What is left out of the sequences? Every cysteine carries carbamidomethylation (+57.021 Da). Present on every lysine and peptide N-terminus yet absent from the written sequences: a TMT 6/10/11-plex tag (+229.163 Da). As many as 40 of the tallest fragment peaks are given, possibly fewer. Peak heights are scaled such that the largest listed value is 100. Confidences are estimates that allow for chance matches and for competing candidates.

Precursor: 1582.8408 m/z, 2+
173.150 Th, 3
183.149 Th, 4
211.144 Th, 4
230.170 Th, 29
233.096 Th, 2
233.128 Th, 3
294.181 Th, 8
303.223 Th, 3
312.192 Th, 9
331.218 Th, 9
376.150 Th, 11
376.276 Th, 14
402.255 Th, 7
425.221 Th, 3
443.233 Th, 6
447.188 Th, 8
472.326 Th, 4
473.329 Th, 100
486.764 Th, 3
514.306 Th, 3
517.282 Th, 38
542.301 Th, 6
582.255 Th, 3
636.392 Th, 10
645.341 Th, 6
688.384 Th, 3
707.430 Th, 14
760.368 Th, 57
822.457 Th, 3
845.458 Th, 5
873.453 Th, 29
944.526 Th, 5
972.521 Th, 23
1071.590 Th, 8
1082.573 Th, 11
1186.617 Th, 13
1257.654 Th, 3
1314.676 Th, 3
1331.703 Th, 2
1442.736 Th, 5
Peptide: TADQDLVVDAGQPLTMVVPYDAYPK [99%]
Modifications: only the fixed ones
Elemental formula: C137[13C]8H228N30[15N]2O44S
Monoisotopic mass: 3163.6517 Da
Precursor mass error: +4.8 ppm
Bond coverage: 18 of 24
From protein: Titin (Ttn, A2ASS6)
Taxon: Mus musculus
Precursor neutral mass: 3163.667 Da
Residues whose order the peaks leave open: P13-V18, P19-Y20
Ions assigned:
376.276  y1
473.329  y2
636.392  y3
707.430  y4
822.457  y5
1082.573  y7
331.218  b1
402.255  b2
517.282  b3
645.341  b4
760.368  b5
873.453  b6
972.521  b7
1071.590  b8
1186.617  b9
1257.654  b10
1314.676  b11
1442.736  b12
303.223  a1
845.458  a6
944.526  a7
183.149  int PL-CO
211.144  int PL
233.096  int TM
294.181  int PLT-H2O
312.192  int PLT
376.150  int PYD
443.233  int PLTM
447.188  int PYDA
542.301  int PLTMV
230.170  cleaved tag

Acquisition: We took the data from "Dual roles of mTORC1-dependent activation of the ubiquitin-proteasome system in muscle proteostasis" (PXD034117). Material from Mus musculus was analysed. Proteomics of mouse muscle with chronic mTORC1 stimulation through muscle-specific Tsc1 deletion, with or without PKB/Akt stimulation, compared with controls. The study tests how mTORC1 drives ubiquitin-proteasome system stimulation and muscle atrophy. Recorded for this sample: material: skeletal muscle. The digesting enzyme was trypsin. For these measurements the instrument was Q Exactive HF.